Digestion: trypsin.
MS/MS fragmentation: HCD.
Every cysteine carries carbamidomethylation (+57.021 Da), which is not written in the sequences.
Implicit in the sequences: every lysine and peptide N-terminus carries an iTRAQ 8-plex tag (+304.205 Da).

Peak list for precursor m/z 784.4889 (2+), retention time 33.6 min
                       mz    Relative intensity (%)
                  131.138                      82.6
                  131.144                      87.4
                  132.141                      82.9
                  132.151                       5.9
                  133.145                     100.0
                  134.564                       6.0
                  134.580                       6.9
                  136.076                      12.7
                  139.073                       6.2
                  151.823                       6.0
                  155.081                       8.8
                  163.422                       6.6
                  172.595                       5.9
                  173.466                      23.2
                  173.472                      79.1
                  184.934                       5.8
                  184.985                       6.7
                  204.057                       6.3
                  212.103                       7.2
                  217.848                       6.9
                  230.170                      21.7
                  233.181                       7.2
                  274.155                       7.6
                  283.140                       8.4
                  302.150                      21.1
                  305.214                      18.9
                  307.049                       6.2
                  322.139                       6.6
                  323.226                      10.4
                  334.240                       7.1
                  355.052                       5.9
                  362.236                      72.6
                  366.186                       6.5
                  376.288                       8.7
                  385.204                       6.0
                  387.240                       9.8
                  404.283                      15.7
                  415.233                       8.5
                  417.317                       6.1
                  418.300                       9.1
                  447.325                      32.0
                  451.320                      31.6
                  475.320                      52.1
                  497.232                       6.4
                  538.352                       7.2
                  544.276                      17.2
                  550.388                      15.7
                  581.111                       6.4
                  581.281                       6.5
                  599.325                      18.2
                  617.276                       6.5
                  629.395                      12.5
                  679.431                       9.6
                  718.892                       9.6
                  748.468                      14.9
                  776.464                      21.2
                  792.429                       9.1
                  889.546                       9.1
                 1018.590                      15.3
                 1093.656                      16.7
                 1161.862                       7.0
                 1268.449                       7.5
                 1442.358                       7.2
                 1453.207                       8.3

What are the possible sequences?
GLPGFIEVK (99%)

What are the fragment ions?
int(PGF) (302.150); tag ion (305.214); a(1) (334.240); b(1) (362.236); int(LPGF) (415.233); a(2) (447.325); y(1) (451.320); b(2) (475.320); int(PGFIE) (544.276); y(2) (550.388); b(4) (629.395); y(3) (679.431); a(5) (748.468); b(5) (776.464); b(6) (889.546); b(7) (1018.590); y(7) (1093.656)